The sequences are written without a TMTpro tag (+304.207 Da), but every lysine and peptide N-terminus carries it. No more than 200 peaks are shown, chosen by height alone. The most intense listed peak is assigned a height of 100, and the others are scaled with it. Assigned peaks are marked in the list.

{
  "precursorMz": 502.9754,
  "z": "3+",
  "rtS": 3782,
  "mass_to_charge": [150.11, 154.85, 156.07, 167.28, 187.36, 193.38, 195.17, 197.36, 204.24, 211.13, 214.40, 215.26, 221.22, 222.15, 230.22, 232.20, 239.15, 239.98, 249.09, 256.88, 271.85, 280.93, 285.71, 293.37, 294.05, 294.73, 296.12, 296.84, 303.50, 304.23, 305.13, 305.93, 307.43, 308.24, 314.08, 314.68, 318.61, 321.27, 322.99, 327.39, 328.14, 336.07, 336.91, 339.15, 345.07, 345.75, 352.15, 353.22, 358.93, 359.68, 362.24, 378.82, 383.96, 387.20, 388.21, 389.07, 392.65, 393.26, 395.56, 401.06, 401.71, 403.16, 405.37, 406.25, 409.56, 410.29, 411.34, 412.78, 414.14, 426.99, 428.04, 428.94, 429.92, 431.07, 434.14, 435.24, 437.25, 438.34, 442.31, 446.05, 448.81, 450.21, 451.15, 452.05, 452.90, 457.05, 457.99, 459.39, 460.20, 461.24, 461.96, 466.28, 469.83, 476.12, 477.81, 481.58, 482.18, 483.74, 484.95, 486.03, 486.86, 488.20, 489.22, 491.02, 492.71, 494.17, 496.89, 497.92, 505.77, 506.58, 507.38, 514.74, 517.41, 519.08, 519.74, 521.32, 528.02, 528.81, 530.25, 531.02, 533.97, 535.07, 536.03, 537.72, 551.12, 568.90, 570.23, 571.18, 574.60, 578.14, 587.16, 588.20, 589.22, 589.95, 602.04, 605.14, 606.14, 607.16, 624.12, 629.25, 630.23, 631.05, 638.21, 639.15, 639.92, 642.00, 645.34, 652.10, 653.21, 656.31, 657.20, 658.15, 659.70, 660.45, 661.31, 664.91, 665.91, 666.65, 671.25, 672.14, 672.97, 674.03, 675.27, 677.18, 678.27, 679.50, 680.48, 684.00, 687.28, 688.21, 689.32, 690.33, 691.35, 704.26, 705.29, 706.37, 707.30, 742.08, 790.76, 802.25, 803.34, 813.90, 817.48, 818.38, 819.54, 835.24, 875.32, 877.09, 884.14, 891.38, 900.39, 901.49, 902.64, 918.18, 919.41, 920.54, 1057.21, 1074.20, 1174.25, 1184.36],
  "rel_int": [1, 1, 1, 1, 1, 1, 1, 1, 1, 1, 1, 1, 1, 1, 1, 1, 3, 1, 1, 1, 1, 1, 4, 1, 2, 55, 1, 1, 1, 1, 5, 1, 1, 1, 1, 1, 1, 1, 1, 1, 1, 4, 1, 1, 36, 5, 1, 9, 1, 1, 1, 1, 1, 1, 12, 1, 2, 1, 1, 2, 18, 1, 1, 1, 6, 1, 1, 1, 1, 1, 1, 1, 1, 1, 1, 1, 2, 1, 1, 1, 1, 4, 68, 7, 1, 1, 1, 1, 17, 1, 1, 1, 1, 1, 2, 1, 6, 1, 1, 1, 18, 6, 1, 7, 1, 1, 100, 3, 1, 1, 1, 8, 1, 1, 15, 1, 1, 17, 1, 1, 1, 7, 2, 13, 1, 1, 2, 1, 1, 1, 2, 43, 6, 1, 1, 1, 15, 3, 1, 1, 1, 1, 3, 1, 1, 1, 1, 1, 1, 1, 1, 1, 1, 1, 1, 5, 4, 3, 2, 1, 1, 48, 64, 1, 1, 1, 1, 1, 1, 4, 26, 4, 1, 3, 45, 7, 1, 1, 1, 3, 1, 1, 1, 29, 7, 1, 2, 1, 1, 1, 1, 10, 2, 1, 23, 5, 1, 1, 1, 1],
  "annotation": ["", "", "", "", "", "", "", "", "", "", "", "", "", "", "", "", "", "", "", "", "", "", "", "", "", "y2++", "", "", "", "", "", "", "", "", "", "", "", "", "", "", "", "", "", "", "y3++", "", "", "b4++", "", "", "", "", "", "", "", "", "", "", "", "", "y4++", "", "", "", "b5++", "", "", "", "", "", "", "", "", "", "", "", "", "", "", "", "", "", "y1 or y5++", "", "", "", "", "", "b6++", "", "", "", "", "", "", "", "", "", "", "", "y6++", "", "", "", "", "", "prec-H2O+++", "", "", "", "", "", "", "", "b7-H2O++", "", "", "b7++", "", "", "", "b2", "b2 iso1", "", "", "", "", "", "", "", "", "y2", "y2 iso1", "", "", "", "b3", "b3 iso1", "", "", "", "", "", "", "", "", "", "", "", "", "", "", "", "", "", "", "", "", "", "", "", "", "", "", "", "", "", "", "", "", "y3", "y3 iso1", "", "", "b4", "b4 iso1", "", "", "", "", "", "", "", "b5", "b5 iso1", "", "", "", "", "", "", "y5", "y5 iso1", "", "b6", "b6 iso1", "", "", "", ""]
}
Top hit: TEAVLTHK (0.99)
Elemental formula: C55[13C]14H117N13[15N]4O19
Calculated monoisotopic mass: 1505.9063 Da
Intensity explained: 65%
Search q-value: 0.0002
Organism: Homo sapiens
Observed mass: 1505.904 Da
Order taken from the database: T1-E2

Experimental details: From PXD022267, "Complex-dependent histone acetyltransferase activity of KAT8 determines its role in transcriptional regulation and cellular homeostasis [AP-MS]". The sample originates from Homo sapiens. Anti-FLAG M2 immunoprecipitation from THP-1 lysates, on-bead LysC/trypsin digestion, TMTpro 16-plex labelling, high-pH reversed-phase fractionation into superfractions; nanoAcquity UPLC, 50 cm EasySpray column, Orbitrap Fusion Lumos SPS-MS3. Conditions of this sample: strain: THP-1; material: cells, anti-FLAG immunoprecipitate; treatment: anti-FLAG pull-down; mixed bait: parental, FLAG-KANSL2, FLAG-KANSL3, FLAG-KAT8. Digest: trypsin. The instrument was Orbitrap Fusion Lumos, and the fragmentation method was CID. Fragment tolerance: 0.5 m/z.